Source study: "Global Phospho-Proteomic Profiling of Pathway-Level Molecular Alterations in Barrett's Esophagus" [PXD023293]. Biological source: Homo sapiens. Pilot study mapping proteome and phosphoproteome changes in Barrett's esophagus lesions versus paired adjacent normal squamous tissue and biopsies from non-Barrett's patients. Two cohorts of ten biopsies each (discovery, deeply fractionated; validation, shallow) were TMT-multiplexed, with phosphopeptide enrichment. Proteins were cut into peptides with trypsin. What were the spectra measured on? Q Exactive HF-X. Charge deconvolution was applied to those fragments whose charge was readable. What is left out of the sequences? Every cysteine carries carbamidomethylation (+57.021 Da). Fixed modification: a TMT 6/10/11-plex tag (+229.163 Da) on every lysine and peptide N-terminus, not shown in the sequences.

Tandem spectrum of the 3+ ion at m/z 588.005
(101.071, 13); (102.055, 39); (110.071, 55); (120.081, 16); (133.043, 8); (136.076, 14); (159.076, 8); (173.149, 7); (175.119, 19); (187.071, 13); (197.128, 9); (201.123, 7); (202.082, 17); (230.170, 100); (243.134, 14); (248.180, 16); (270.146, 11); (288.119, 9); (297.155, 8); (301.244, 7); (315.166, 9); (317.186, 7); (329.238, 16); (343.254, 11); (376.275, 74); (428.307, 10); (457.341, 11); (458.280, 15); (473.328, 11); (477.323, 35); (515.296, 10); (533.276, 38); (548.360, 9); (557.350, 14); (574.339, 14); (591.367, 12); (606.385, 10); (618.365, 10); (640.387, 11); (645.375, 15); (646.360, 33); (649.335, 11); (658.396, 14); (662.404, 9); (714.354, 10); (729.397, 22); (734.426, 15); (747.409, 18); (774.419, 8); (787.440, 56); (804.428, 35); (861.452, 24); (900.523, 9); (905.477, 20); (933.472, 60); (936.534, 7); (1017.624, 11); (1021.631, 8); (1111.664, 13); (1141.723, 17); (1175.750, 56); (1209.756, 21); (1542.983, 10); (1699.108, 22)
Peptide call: VVETELQEGATK, probability 0.99
PTMs: only the fixed ones | Monoisotopic mass: 1760.9926 Da | Intensity explained: 34% | Protein: Biorientation of chromosomes in cell division protein 1-like 1 (BOD1L1, Q8NFC6) | Location: 923-934 | Species: Homo sapiens | Measured neutral mass: 1760.993 Da | Stretches of unproven order: E8-G9
Peak annotations:
y1: 376.275
y2: 477.323
y3: 548.360
y5: 734.426
b1: 329.238
b2: 428.307
b3: 557.350
b4: 658.396
b5: 787.440
b6: 900.523
b4-H2O: 640.387
a1: 301.244
Q immonium: 101.071
E immonium: 102.055
whole tag: 230.170